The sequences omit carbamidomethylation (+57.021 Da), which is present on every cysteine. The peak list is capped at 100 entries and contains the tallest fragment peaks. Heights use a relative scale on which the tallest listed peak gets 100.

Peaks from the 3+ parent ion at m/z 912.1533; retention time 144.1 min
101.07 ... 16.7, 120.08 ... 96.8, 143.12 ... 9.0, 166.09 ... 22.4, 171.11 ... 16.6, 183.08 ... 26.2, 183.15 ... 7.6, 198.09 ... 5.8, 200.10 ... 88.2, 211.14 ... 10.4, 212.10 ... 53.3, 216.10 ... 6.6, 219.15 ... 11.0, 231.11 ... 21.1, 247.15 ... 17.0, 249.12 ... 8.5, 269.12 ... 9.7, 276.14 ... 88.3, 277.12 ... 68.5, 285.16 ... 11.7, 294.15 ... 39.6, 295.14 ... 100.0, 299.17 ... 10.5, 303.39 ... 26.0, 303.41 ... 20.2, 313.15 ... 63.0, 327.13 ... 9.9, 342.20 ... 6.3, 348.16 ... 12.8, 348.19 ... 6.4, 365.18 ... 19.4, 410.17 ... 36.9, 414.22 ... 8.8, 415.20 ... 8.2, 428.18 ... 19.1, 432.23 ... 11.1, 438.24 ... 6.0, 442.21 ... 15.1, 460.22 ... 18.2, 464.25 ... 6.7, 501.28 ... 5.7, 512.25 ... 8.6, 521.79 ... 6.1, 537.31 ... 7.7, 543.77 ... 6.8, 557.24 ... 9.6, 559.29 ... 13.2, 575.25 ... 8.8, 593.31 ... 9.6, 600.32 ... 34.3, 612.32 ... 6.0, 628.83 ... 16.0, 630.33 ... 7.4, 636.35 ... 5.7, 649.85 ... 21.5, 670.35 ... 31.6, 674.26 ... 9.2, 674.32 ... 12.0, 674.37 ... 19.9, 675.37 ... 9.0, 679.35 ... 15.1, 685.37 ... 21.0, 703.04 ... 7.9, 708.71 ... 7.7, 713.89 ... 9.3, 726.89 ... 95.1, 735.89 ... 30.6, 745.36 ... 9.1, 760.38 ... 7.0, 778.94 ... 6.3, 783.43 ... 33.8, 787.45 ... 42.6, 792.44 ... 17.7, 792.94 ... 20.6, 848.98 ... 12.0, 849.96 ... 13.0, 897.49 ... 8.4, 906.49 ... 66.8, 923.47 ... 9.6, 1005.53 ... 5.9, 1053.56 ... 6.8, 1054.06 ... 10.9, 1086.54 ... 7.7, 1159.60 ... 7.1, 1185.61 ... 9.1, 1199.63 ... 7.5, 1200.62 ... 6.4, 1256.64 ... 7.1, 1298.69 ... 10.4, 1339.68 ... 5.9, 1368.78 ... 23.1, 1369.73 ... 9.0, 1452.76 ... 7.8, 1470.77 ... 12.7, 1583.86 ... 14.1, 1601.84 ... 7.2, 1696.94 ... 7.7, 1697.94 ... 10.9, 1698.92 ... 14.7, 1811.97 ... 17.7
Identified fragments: 101.07 -> imm. Q; 120.08 -> imm. F; 143.12 -> int. VA-28; 166.09 -> y1; 171.11 -> int. VA; 183.15 -> a2; 198.09 -> int. NT-18; 200.10 -> int. AQ; 211.14 -> b2; 212.10 -> int. PN; 216.10 -> int. NT; 219.15 -> int. FV-28; 231.11 -> int. TF-18; 247.15 -> int. FV; 249.12 -> int. TF; 276.14 -> y2-18; 277.12 -> y2-17; 294.15 -> y2; 295.14 -> int. PNT-18; 299.17 -> int. VAQ; 313.15 -> int. PNT; 327.13 -> int. DPN; 342.20 -> int. LID; 348.16 -> y3-17; 348.19 -> int. TFV; 365.18 -> y3; 415.20 -> int. WEV; 428.18 -> int. DPNT; 438.24 -> int. PGPSV; 460.22 -> int. PNTF; 464.25 -> y4; 512.25 -> int. PWEV; 537.31 -> int. PGPSVV; 559.29 -> int. PNTFV; 600.32 -> b11^2; 630.33 -> int. PNTFVA; 649.85 -> b12^2; 685.37 -> b13^2; 726.89 -> b14-18^2; 735.89 -> b14^2; 783.43 -> b15-18^2; 787.45 -> b8; 792.44 -> b15^2; 792.94 -> b15^2 isotope; 848.98 -> b16^2; 897.49 -> b17-18^2; 906.49 -> b17^2; 923.47 -> y8; 1053.56 -> b20-18^2; 1054.06 -> b20-17^2; 1199.63 -> b11; 1298.69 -> b12; 1369.73 -> b13; 1452.76 -> b14-18; 1470.77 -> b14; 1583.86 -> b15; 1696.94 -> b16; 1697.94 -> b16 isotope; 1811.97 -> b17
Suggested sequence: IPGPSVVHPWEVATLIDPNTFVAQF
Confidence in the match: confident, 99%
Modified residues: none
Precursor mass error: +7.8 ppm
Intensity explained: 75%
Bonds covered: 13 of 24
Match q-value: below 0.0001
Stretches of unproven order: I1-P2, G3-H8, P9-E11, P18-F21

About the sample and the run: Sample from Drosophila melanogaster. The study maps mitochondrial protein methylation in Drosophila larvae using stable isotope labelling of amino acids in flies (methyl-SILAF) on holidic food. These runs appear to test whether folate species contribute methyl groups to proteins: larvae were fed heavy-labelled serine and total lysates were compared with a background run. Digested with trypsin. Fragmentation mode: HCD.